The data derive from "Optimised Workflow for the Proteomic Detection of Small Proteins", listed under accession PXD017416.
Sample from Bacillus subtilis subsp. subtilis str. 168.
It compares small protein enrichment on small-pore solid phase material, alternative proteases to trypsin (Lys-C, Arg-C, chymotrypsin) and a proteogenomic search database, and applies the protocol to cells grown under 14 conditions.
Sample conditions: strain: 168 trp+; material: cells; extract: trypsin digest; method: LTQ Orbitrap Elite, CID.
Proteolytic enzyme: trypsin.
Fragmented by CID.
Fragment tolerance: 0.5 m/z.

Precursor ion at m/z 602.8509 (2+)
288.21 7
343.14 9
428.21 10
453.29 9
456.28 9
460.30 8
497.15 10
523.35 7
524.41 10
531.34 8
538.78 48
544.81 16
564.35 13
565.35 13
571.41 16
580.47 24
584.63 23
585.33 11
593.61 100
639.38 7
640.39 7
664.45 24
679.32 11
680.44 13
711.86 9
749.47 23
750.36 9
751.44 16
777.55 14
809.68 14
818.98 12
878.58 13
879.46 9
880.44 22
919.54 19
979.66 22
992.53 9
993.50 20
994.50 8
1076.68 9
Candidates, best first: {"(cam)-APTTLAFVSLK": "highly likely, 85%"}
Formula: C56H93N13O16; Calculated mass: 1203.6863 Da; Error: +0.8 ppm; Intensity explained: 26%; Cleavages seen: 5 of 10; Protein's organism: Bacillus subtilis; Precursor neutral mass: 1203.687 Da
Matched peaks: 288.21 is y5-H2O^2, 428.21 is b4, 523.35 is b5-H2O, 538.78 is y10^2, 664.45 is y6, 777.55 is y7, 878.58 is y8, 879.46 is y8 13C, 979.66 is y9, 1076.68 is y10